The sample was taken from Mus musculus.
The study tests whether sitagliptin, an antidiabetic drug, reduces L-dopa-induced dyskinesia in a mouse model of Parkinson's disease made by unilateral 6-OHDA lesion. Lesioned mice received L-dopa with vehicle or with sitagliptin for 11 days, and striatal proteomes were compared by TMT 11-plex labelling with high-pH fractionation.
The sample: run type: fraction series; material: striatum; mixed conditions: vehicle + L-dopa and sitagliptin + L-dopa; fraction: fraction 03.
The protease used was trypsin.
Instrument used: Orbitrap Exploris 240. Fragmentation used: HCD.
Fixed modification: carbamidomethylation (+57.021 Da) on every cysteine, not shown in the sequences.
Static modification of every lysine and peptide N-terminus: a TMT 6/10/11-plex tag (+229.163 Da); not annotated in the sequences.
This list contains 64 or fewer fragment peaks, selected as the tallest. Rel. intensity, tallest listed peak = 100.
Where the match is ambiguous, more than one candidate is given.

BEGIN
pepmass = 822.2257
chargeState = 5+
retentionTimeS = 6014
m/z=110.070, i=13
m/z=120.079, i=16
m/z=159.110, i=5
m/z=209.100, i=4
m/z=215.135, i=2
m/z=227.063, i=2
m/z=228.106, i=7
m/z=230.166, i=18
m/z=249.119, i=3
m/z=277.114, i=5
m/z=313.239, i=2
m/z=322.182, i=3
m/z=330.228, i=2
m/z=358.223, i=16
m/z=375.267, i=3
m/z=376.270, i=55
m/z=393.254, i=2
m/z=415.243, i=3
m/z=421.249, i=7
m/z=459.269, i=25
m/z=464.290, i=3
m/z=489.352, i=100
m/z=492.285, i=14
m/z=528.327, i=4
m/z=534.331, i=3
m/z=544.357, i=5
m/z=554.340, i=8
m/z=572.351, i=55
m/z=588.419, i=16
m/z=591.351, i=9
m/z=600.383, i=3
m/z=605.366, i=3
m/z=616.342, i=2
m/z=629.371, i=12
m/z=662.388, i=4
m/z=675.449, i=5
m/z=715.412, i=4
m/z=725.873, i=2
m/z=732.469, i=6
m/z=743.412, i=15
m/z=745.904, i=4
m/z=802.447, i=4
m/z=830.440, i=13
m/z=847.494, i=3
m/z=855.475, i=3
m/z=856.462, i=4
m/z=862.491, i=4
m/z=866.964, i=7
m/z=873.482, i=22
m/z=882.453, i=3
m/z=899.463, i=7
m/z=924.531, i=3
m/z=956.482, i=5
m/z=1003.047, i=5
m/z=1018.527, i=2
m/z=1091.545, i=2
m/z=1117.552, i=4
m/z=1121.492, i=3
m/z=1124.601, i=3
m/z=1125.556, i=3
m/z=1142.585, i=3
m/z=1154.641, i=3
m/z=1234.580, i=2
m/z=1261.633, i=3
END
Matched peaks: none
Peptide call: none found